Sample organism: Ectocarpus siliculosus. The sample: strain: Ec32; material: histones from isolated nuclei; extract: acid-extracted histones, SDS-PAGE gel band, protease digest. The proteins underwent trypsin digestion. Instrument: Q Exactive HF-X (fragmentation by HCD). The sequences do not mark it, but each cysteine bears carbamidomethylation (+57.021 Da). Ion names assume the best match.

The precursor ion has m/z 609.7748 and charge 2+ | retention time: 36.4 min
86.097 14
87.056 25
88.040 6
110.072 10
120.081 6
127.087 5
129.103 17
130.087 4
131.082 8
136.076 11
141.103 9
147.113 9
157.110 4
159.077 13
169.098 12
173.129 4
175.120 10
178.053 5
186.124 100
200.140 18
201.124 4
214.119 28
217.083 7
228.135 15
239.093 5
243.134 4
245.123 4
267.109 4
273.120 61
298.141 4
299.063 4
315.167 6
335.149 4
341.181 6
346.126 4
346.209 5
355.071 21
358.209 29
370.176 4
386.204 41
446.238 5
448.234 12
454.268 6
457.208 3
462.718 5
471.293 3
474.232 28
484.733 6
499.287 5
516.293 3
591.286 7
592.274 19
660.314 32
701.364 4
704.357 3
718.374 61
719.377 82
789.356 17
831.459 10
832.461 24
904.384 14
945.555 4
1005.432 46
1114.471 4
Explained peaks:
175.120: y1+
335.149: y2+
448.234: y3+
660.314: y5+
789.356: y6+
904.384: y7+
1005.432: y8+
214.119: b2+
315.167: b3+
157.110: y1-H2O+
298.141: b3-NH3+
87.056: a1+
186.124: a2+
346.126: int. TDE
86.097: L/I immonium
88.040: D immonium
Peptide: NVTDEPDICR (99%)
Share of listed intensity explained: 34%
From protein: NosD copper-binding protein (Esi_0395_0016, D7G073)
Location: 245-254
Taxon: Ectocarpus siliculosus
Neutral mass: 1217.535 Da
Order not shown by the fragments: N1-V2, P6-D7